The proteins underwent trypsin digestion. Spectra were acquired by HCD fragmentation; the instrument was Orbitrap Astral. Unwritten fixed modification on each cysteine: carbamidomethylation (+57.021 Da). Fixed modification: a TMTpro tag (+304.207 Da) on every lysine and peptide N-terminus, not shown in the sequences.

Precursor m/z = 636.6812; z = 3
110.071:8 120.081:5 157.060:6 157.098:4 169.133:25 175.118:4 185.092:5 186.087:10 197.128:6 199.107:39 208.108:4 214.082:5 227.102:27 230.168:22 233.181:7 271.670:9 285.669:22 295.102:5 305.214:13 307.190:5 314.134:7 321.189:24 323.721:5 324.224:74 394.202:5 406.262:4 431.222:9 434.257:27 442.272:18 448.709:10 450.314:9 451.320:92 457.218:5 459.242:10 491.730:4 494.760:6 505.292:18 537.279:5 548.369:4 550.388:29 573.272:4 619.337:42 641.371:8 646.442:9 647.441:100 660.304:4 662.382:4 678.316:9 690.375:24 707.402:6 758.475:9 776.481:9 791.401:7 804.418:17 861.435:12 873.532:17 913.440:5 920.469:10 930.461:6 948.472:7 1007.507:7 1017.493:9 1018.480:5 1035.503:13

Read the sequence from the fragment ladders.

Precursor m/z 636.6812, charge 3+, neutral mass 1907.022 Da.

Here is the y series, read from the C-terminus and starting from water plus a proton (19.018):
y1 451.320: +432.302 = K(+304.21)
y2 550.388: +99.068 = V
y3 647.441: +97.053 = P
y4 776.481: +129.040 = E
y5 873.532: +97.051 = P
From the final y ion to the whole peptide (MH+): 1034.50 = an unread stretch

For the b series, read from the N-terminus and start from a proton (1.007):
b1 434.257: +433.250 = E with the terminal +304.21
b2 505.292: +71.035 = A
b3 619.337: +114.045 = N
b4 690.375: +71.038 = A
b5 804.418: +114.043 = N
b6 861.435: +57.017 = G
b7 948.472: +87.037 = S
b8 1035.503: +87.031 = S

EANANGSSPEPVK matches; calculated mass 1907.025 Da.

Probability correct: 0.99
Ion assignments:
int(SP-CO) 157.10
int(PV-CO) 169.13
int(SP) 185.09
int(AN) 186.09
int(PV) 197.13
int(PE-CO) 199.11
int(PE) 227.10
intact tag 305.21
int(SPE) 314.13
y3²⁺ 324.22
a1 406.26
b1 434.26
y1 451.32
b2 505.29
y2 550.39
b3 619.34
y3 647.44
a4 662.38
b4 690.38
y4-H2O 758.48
y4 776.48
b5 804.42
b6 861.44
y5 873.53
a7 920.47
b7-H2O 930.46
b7 948.47
a8 1007.51
b8-H2O 1017.49
b8-NH3 1018.48
b8 1035.50